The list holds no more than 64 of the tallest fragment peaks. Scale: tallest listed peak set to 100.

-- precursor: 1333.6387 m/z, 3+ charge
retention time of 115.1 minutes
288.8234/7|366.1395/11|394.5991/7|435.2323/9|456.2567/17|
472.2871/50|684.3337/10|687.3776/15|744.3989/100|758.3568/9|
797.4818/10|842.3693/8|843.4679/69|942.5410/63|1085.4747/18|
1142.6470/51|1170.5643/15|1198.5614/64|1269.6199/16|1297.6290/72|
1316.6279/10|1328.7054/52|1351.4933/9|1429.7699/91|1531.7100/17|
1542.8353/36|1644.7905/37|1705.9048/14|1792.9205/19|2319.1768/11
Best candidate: RLGEPEDC[Carbamidomethyl]AGIVSFLC[Carbamidomethyl]SEDASYITGETVVVGGGTPSRL (90%)
Mods: carbamidomethylation on C8 and carbamidomethylation on C16
Monoisotopic mass: 3997.9037 Da
Precursor mass error: -2.4 ppm
Share of listed intensity explained: 87%
Residues whose order the peaks leave open: R1-E4, P5-G10, S13-F14, C16-A20, G25-E26, T27-V28, G32-T34, P35-L38
Identified fragments:
b4 456.2567
y4 472.2871
y7 687.3776
y8 744.3989
y9 843.4679
y10 942.5410
b10 1085.4747
y12 1142.6470
b11 1198.5614
a12 1269.6199
b12 1297.6290
y14 1328.7054
y15 1429.7699
b14 1531.7100
y16 1542.8353
b15 1644.7905
y17 1705.9048
y18 1792.9205

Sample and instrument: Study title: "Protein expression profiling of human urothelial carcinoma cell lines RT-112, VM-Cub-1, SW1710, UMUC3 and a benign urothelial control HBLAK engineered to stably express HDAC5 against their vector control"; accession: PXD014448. organism=Homo sapiens. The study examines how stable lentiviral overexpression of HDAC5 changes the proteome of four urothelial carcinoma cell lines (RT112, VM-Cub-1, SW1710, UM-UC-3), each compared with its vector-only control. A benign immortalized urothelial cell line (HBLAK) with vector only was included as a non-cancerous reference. The sample: strain: RT-112; material: cultured cells; genotype: HDAC5 overexpression (lentiviral); health: urothelial carcinoma; medium: DMEM GlutaMAX with 10% fetal calf serum. Digestion protease: trypsin. MS instrument: Q Exactive | fragmentation: HCD.